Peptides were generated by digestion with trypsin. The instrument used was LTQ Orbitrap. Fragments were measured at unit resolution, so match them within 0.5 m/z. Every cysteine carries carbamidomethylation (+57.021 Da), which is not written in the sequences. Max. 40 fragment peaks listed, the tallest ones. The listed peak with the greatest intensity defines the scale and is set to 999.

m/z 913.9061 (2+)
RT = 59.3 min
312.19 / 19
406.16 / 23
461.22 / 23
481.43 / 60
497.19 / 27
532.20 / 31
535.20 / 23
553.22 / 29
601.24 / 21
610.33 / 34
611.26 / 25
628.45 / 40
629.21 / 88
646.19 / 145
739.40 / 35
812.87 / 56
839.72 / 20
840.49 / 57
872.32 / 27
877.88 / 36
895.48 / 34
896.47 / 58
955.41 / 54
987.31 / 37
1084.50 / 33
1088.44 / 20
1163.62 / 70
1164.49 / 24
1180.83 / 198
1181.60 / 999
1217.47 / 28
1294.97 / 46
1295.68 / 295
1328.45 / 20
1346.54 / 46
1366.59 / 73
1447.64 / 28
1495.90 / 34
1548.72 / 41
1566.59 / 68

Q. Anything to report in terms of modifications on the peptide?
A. Yes. Modification(s): a heavy SILAC label on K16.

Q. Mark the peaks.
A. 481.43 is y4, 610.33 is y5, 739.40 is y6, 840.49 is y7, 955.41 is y8, 1084.50 is y9, 1181.60 is y10, 1295.68 is y11, 1366.59 is y12, 812.87 is y14++, 461.22 is b4, 532.20 is b5, 646.19 is b6, 872.32 is b8, 987.31 is b9, 1088.44 is b10, 1217.47 is b11, 1346.54 is b12, 1447.64 is b13, 1163.62 is y10-H2O, 629.21 is b6-NH3, 1328.45 is b12-H2O

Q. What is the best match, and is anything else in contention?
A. AMEEANPEDTEETLNK(+6), near certain, 99%